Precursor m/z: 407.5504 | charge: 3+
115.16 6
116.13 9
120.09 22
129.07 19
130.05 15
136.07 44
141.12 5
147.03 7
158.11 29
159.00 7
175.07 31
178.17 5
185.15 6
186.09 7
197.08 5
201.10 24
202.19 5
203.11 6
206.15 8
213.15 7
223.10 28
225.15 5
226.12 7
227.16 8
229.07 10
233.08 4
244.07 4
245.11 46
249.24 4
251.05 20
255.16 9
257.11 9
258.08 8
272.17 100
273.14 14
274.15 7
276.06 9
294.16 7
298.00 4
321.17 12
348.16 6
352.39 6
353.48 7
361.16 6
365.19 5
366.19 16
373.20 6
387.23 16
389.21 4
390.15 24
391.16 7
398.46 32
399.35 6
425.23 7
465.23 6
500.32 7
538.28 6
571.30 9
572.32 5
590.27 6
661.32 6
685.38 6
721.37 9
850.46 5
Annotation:
mz,ion
272.17,y(2)
175.07,y(1)
158.11,y(1)-NH3
201.10,a(2)
387.23,y(3)
229.07,b(2)
255.16,y(2)-NH3
721.37,b(7)
500.32,y(4)
361.16,b(7)++
850.46,y(7)
Candidate: VEAANVHIDPR, probability 99%
Modified residues: none | Calculated monoisotopic mass: 1219.6309 Da | Share of listed intensity explained: 31% | Bonds covered: 6 of 10 | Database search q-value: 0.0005 | From protein: Cadherin-8 (CDH8, P55286) | Species: Homo sapiens | Observed mass: 1219.629 Da | Order not shown by the fragments: V1-E2, N5-H7

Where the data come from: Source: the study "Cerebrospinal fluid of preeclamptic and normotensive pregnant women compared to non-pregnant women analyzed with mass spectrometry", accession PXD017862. The sample originates from Homo sapiens. The study asks whether pregnancy-related proteins in cerebrospinal fluid are associated with preeclampsia. CSF collected at spinal anesthesia from preeclamptic women, normotensive pregnant women and non-pregnant women was compared by label-free proteomics. The sample: material: cerebrospinal fluid. Peptides were produced with trypsin as the protease. Acquisition instrument: Orbitrap Fusion Lumos. MS2 resolution: low (0.5 m/z tolerance).